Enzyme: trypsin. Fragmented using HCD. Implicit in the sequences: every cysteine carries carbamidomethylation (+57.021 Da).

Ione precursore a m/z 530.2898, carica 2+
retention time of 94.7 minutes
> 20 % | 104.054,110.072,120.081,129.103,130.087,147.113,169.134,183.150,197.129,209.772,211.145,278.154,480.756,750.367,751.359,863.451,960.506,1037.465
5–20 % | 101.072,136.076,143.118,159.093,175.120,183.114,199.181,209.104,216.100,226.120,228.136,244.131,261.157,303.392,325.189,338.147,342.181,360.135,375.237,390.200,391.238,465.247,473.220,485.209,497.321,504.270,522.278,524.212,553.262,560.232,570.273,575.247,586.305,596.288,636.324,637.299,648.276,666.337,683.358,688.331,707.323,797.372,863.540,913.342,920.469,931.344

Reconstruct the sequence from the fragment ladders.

The precursor is at m/z 530.2898, its charge is 2+, and its neutral mass is 1058.565 Da.

y ions, from the C-terminus, starting at water plus a proton (19.018):
y1 147.113: +128.095 = K
y2 278.154: +131.041 = M
y3 391.238: +113.084 = L/I
y4 522.278: +131.040 = M
y5 636.324: +114.046 = N
y6 750.367: +114.043 = N
y7 863.451: +113.084 = L/I
y8 960.506: +97.055 = P
Delta (MH+ - last y): 99.07 = V

With a calculated mass of 1058.562 Da, VPLNNMLMK is the matched peptide. Caveat: nothing in these steps tells L from I.

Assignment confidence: high
Assignments:
mz,ion
104.054,imm. M
129.103,y1-H2O
130.087,y1-NH3
147.113,y1
169.134,a2
183.150,int. PL-CO
197.129,b2
211.145,int. PL
228.136,int. LN
278.154,y2
325.189,int. PLN
342.181,int. LNN
360.135,int. NNM
391.238,y3
473.220,int. LNNM
480.756,y8^2
504.270,y4-H2O
522.278,y4
570.273,int. PLNNM
636.324,y5
683.358,int. PLNNML
750.367,y6
863.451,y7
960.506,y8